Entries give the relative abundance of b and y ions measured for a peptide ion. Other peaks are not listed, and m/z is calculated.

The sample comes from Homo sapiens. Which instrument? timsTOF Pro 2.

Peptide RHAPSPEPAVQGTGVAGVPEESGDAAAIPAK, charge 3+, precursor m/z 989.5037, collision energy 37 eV
315.203	49	y3
628.312	100	y13++
741.875	51	y16++
775.385	18	b7
778.402	5	b16++
806.913	68	b17++
856.447	39	b18++
1096.563	57	y24++
1255.616	26	y13
1411.706	39	y15
1484.760	38	b15
1612.819	5	b17

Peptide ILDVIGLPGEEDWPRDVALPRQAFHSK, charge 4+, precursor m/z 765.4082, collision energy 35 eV
227.175	43	b2
342.202	100	b3
441.271	98	b4
542.307	77	y9++
554.355	94	b5
611.376	63	b6
627.359	77	y11++
724.460	92	b7
811.450	73	y14++
821.513	19	b8
873.469	85	y7
904.489	44	y15++
1026.524	30	y17++
1091.045	54	y18++
1168.083	47	y20++
1224.625	27	y21++
1253.135	50	y22++
1309.677	58	y23++

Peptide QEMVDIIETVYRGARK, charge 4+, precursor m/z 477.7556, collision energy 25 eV
258.108	37	b2
475.780	42	y8++
488.217	37	b4
540.301	100	y9++
596.844	48	y10++
603.244	32	b5
653.385	23	y11++
716.328	26	b6
760.433	46	y13++

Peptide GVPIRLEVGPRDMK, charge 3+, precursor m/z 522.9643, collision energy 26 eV
278.153	20	y2
352.181	22	y6++
383.235	18	b7++
401.716	27	y7++
509.806	15	b10++
600.830	19	y10++
645.370	43	b12++
646.334	12	y5
657.372	19	y11++
703.356	11	y6
705.898	100	y12++
710.890	17	b13++
765.462	17	b7
802.424	10	y7
864.530	10	b8
921.552	10	b9
1044.551	15	y9

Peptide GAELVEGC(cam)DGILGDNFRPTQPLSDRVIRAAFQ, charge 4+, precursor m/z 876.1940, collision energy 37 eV
258.108	45	b3
294.145	37	y2
371.193	61	b4
470.261	100	b5
480.791	46	y8++
599.304	59	b6
656.325	40	b7
750.918	34	y13++
801.442	41	y14++
816.356	49	b8
902.420	19	b17++
931.383	20	b9
988.404	18	b10
1058.574	20	y18++
1101.488	33	b11
1116.088	43	y19++
1214.572	25	b12

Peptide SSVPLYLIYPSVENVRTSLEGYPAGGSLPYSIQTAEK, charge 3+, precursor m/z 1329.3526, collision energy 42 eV
647.338	57	y12++
647.340	79	b6
760.424	58	b7
873.508	45	b8
1036.571	33	b9
1334.167	30	y25++
1427.217	8	y27++
1475.743	100	y28++

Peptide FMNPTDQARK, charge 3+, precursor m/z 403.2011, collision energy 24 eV
359.696	97	y6++
374.251	51	y3
408.222	100	y7++
465.244	96	y8++
502.310	47	y4
531.245	83	b9++
617.337	74	y5
718.384	73	y6
815.437	49	y7

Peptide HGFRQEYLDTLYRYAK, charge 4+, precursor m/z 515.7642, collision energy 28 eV
342.156	21	b3
378.183	39	b6++
407.235	34	y6++
457.758	43	y7++
459.714	36	b7++
498.257	36	b4
516.257	3	b8++
537.314	39	y4
571.814	32	y9++
573.770	100	b9++
624.294	56	b10++
653.346	43	y10++
700.378	51	y5
762.367	31	b12++
813.462	28	y6
914.509	12	y7
918.422	19	b7
921.950	26	b14++
1029.536	27	y8
1146.533	22	b9
1247.580	3	b10

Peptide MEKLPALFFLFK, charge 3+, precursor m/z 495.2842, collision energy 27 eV
294.181	87	y2
407.265	67	y3
491.792	100	y8++
554.334	31	y4
670.359	43	b6
676.902	92	y11++

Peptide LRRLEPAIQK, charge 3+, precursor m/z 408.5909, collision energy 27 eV
334.714	56	b5++
383.240	100	b6++
418.759	92	b7++
426.294	48	b3
475.301	77	b8++
539.330	89	b9++
539.378	35	b4
556.345	87	y5
836.510	41	b7
949.594	31	b8

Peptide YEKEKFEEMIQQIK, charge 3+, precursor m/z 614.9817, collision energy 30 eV
293.113	35	b2
380.723	78	y6++
388.255	100	y3
477.732	69	b7++
516.314	32	y4
542.253	44	b8++
550.251	43	b4
583.300	48	y9++
607.774	61	b9++
629.398	71	y5
647.347	69	y10++
664.316	65	b10++
678.346	37	b5
711.869	49	y11++
728.345	63	b11++
760.439	84	y6
775.916	60	y12++
792.374	41	b12++
825.414	27	b6
840.437	59	y13++
889.481	39	y7
954.457	29	b7
1018.524	5	y8
1165.592	31	y9
1214.540	29	b9
1293.687	17	y10

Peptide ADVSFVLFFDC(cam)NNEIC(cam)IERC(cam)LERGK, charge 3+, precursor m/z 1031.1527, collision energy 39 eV
286.140	64	b3
520.240	31	b5
619.309	43	b6
732.393	40	b7
879.461	86	b8
975.951	57	y15++
1033.464	100	y16++
1106.998	41	y17++
1180.533	30	y18++
1237.075	36	y19++
1529.673	44	b13
1562.778	12	y12

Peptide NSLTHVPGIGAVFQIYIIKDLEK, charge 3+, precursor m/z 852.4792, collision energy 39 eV
276.155	53	y2
389.239	47	y3
488.764	51	b10++
553.273	45	b5
567.842	72	y9++
632.361	100	y5
652.341	48	b6
705.406	36	y11++
745.445	32	y6
749.394	16	b7
849.454	52	b16++
952.548	48	y17++
1021.593	16	y8
1047.558	24	b11
1134.677	21	y9
1146.627	68	b12
1262.735	30	y10
1293.695	36	b13